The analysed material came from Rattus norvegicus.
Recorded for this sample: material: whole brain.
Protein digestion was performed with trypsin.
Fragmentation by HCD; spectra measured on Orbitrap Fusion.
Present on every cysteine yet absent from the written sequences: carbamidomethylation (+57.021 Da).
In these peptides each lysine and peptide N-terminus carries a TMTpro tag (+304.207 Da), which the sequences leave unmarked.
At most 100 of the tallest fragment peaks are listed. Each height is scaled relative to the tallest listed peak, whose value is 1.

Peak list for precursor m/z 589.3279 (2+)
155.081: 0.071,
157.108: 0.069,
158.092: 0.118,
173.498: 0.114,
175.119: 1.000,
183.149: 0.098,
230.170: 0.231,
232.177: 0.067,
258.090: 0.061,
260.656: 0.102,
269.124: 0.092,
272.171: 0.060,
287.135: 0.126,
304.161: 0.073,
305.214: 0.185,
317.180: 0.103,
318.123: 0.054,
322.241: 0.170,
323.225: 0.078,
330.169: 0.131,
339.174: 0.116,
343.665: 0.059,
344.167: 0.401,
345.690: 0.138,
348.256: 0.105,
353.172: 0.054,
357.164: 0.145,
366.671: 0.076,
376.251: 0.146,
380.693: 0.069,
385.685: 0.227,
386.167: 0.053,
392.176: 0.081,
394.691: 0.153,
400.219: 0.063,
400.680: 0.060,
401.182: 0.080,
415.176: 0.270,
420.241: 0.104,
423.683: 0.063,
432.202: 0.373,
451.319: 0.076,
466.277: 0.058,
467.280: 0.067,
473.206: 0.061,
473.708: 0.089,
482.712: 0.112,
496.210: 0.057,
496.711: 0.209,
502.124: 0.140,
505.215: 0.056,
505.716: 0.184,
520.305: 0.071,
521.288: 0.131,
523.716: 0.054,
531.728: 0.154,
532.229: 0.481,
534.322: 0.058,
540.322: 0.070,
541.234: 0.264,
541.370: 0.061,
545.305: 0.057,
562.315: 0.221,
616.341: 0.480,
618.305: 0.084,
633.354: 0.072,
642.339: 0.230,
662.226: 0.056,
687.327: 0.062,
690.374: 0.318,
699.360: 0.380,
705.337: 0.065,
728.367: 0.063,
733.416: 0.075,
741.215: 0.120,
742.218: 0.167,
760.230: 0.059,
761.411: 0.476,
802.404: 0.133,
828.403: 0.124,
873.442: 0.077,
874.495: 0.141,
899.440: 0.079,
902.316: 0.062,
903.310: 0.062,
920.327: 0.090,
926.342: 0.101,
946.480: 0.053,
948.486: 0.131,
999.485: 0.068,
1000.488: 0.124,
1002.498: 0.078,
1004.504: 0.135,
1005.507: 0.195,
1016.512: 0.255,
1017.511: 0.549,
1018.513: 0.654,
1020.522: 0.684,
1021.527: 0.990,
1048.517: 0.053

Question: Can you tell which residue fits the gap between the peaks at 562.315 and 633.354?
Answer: It works out to 71.039, which fits alanine (A) (residue mass 71.037).

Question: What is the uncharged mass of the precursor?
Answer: 1176.641 Da; that is (m/z − 1.00728) times 2.

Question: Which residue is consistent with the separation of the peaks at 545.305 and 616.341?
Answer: The residue mass of alanine (A) is 71.037, which matches the gap of 71.036.

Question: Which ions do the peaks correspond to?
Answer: 175.119: y1, 304.161: y2, 545.305: y5, 616.341: y6, 802.404: y8, 376.251: b1, 562.315: b3, 633.354: b4, 690.374: b5, 761.411: b6, 874.495: b7, 157.108: y1-H2O, 158.092: y1-NH3, 287.135: y2-NH3, 400.219: y3-NH3, 348.256: a1, 534.322: a3, 733.416: a6, 305.214: cleaved tag

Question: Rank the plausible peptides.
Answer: {"AGEAGAIER": "confident"}

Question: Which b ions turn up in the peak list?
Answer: b1, b3, b4, b5, b6 and b7.

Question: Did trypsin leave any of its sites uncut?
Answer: No missed cleavages.